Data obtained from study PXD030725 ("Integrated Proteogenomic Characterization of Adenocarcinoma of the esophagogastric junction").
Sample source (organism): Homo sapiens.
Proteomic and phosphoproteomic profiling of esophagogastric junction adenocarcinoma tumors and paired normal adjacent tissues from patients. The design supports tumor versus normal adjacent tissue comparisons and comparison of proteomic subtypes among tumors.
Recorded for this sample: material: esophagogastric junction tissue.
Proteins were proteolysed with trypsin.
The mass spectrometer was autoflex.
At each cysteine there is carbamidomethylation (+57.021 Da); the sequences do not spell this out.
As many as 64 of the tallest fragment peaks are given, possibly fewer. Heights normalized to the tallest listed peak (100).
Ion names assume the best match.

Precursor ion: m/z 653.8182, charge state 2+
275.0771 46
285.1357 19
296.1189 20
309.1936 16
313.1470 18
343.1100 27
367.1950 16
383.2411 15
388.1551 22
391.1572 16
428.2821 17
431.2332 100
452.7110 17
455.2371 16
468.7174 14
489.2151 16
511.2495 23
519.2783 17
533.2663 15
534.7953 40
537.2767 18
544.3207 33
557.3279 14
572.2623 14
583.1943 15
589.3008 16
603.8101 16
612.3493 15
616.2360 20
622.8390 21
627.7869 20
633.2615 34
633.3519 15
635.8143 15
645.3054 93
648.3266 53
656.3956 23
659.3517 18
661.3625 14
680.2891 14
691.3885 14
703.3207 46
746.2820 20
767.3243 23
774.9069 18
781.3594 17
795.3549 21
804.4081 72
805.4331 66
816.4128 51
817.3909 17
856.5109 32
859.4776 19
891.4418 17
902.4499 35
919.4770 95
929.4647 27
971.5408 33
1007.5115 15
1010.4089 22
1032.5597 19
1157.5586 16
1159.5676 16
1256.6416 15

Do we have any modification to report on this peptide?
No modification to report.

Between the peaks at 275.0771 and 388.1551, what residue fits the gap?
Gap: 113.0780 | Match: leucine or isoleucine (L/I) | Residue mass: 113.0841

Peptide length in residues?
10 residues long.

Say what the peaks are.
ion	m/z
y3 +FHK	431.2332
y4 +I	544.3207
y5 +F	691.3885
y6 +N	805.4331
y7 +N	919.4770
y8 +I	1032.5597
b2 +CN	275.0771
b3 +I	388.1551
b5 +NN	616.2360
y7-NH3	902.4499
b6-NH3	746.2820
b9-NH3++	572.2623
precursor-NH3++	645.3054

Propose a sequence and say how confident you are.
CNINNFIFHK [99%]